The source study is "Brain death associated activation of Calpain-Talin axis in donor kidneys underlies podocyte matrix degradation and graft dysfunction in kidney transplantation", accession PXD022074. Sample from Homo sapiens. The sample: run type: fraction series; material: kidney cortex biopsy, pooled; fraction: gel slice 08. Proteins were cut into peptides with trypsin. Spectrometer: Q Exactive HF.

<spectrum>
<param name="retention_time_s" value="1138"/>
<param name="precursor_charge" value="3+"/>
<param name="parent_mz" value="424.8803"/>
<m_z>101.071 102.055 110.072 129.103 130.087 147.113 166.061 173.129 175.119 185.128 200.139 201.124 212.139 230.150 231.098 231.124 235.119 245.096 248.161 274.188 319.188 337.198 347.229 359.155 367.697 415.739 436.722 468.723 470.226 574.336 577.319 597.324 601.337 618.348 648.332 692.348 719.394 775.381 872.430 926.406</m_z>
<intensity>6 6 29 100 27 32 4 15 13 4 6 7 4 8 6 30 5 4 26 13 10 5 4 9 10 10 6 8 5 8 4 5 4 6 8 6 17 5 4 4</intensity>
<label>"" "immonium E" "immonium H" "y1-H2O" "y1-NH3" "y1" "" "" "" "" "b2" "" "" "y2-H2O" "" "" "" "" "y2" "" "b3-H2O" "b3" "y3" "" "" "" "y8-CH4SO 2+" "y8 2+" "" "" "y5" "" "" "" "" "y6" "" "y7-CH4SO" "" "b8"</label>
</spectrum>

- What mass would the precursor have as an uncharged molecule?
  Computed: 1271.619 Da. Method: (m/z − 1.00728) × 3.

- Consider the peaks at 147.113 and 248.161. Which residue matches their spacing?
  Measured gap 101.048 versus residue mass 101.048: a match to threonine (T).

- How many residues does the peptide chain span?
  Length: 11 residues.

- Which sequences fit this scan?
  AKHPM[+15.9949]DTEVTK
Est. probability: 99%

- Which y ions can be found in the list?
  y1, y2, y3, y5, y6 and y8.